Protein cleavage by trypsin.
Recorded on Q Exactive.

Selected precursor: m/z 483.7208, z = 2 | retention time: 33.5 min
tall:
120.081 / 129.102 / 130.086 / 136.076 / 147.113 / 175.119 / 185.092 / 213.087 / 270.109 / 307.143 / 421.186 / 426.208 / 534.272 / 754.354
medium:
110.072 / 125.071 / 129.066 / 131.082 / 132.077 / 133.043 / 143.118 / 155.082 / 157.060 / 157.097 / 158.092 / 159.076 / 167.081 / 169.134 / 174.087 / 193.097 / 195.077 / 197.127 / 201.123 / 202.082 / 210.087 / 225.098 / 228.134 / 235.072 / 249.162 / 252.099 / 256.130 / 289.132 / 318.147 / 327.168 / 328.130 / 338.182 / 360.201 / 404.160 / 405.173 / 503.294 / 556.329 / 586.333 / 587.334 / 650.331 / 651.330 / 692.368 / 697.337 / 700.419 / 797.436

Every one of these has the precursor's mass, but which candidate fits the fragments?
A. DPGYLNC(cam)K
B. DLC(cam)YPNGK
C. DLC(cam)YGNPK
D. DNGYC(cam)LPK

Option A: DPGYLNC(cam)K.

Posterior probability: 99%
Peak labels: 185.092 a2, 754.354 y6, 421.186 y3, 307.143 y2, 534.272 y4, 129.102 y1-H2O, 136.076 imm. Y, 213.087 b2, 270.109 b3, 147.113 y1, 130.086 y1-NH3, 426.208 y7^2, 697.337 y5, 404.160 y3-NH3, 252.099 b3-H2O, 133.043 imm. C(cam), 155.082 int(PG), 195.077 b2-H2O, 228.134 int(LN), 318.147 int(PGY), 289.132 y2-H2O